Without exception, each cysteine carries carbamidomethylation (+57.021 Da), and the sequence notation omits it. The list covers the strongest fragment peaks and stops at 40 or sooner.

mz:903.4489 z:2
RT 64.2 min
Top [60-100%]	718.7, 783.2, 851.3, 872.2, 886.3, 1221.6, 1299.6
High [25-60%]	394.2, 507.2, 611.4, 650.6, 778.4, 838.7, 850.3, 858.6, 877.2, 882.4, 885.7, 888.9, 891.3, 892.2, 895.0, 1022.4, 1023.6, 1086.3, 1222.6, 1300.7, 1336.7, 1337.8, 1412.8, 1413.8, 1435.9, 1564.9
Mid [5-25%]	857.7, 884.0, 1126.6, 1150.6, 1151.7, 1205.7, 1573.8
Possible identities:
#1 IQEVDAQMLRDICSK, near certain
Modified residues: only the fixed ones
Error: +1.2 ppm
Share of listed intensity explained: 52%
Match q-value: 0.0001
Organism: Mus musculus
Residues the ladder does not order: I1-Q2, R10-D11, C13-K15
Fragment assignments: 394.2 y3; 507.2 y4; 611.4 y10²⁺; 650.6 b11²⁺; 718.7 y12²⁺; 778.4 y6; 783.2 y13²⁺; 891.3 y7; 1022.4 y8; 1150.6 y9; 1221.6 y10; 1222.6 y10+i; 1299.6 b11; 1300.7 b11+i; 1336.7 y11; 1337.8 y11+i; 1412.8 b12; 1413.8 b12+i; 1435.9 y12; 1564.9 y13

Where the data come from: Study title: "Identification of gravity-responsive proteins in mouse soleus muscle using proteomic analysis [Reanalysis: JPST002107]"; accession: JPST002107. Organism of origin: Mus musculus. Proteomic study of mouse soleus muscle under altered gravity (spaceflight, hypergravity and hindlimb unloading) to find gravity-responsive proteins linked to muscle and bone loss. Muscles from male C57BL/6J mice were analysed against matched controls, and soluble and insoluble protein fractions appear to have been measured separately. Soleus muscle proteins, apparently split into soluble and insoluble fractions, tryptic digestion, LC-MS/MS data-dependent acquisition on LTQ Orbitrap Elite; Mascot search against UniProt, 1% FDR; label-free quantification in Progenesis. Digestion was done with trypsin. For these measurements the instrument was LTQ Orbitrap Elite and fragmentation was done by CID. MS2 resolution: low (0.5 m/z tolerance).